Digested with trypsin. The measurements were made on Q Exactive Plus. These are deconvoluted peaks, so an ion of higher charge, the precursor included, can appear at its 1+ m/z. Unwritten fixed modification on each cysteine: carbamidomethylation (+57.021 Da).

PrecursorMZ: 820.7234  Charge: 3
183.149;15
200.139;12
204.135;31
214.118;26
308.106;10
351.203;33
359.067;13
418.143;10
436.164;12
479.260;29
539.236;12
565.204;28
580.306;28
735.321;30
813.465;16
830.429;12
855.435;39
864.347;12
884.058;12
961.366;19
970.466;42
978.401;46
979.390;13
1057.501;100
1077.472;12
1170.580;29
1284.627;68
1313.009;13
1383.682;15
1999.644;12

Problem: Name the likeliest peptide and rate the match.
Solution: {"FCGAEGLENVVNLSDFQTGAFGK": "confident, 99%"}

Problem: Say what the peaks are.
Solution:
ion	m/z
y2	204.135
y3	351.203
y5	479.260
y6	580.306
y8	855.435
y9	970.466
y10	1057.501
y11	1170.580
y12	1284.627
y13	1383.682
b2	308.106
b4	436.164
b5	565.204
b7	735.321
b8	864.347
b9	978.401
b10	1077.472
b9-NH3	961.366
int. NV	214.118
int. CGAE	418.143

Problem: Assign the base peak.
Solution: m/z 1057.501 corresponds to y10, i.e. the last 10 residues (SDFQTGAFGK), charge 1+.